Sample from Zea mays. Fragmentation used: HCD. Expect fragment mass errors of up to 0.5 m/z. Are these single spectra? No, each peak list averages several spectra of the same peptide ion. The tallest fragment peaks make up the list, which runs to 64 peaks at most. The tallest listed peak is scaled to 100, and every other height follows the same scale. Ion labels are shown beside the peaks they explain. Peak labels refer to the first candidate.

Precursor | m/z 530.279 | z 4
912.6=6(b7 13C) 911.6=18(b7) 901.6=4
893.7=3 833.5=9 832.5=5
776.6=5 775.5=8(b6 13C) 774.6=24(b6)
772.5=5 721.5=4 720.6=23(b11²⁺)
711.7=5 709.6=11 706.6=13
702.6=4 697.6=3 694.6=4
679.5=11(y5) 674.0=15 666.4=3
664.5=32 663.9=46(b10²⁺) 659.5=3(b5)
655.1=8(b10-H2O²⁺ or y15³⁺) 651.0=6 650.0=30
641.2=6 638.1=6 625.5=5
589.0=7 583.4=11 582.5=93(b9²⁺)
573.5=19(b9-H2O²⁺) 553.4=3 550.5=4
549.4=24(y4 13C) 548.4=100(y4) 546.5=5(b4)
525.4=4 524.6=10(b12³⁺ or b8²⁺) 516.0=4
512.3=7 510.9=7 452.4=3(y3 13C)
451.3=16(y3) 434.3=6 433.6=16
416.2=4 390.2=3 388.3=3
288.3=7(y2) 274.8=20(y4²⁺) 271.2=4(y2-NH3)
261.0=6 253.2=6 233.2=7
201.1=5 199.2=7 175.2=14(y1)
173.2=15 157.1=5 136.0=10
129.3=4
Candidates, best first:
1) RLYLLDHHDYLMPYLR	confident
Monoisotopic mass: 2117.0881 Da
Bonds covered: 11 of 15
Order not shown by the fragments: R1-L4, H8-D9